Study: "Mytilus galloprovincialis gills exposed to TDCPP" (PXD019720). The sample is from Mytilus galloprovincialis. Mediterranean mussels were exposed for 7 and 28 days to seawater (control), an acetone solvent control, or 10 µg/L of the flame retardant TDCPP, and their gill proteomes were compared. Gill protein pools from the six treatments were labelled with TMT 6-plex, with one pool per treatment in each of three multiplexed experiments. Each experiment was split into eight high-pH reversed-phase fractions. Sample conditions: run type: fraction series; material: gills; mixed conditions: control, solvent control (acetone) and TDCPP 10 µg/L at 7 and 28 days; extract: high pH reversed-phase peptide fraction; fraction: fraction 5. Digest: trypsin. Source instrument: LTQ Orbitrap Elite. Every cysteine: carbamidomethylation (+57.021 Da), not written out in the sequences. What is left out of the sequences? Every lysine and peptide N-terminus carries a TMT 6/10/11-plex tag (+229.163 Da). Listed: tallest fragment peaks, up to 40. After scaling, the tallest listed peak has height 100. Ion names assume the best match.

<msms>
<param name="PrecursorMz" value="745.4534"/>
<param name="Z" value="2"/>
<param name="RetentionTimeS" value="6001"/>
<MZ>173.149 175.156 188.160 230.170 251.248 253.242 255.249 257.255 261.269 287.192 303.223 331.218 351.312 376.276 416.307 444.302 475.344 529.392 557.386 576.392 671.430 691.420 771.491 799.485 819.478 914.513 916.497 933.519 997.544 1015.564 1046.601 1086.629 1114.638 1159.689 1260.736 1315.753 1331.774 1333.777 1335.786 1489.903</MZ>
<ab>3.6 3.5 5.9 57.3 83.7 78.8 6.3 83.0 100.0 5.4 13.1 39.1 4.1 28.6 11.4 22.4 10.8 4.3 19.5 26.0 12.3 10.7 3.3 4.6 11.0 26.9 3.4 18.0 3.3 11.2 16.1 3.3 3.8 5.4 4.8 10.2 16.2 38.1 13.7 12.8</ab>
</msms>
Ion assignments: 230.170 [cleaved tag] | 331.218 [b1] | 376.276 [y1] | 914.513 [b6] | 576.392 [y3] | 444.302 [b2] | 557.386 [b3] | 933.519 [y6] | 1046.601 [y7] | 303.223 [a1] | 1489.903 [precursor] | 671.430 [b4] | 416.307 [a2] | 1015.564 [b7] | 819.478 [y5] | 475.344 [y2] | 691.420 [y4] | 1159.689 [y8] | 799.485 [b5] | 529.392 [a3] | 1114.638 [b8] | 916.497 [y6-NH3] | 997.544 [b7-H2O] | 1086.629 [a8] | 771.491 [a5]
Possible peptides:
1. TILNQDTVK: 99%
Modified residues: only the fixed ones | Formula: C60[13C]8H118N14[15N]2O20 | Monoisotopic mass: 1488.8917 Da | Error: +0.3 ppm | Bond coverage: 8 of 8 | From protein: DnaJ homolog subfamily B member 11 (MGAL_10B002755, A0A8B6DP55) | Position in protein: 342-350 | Precursor neutral mass: 1488.892 Da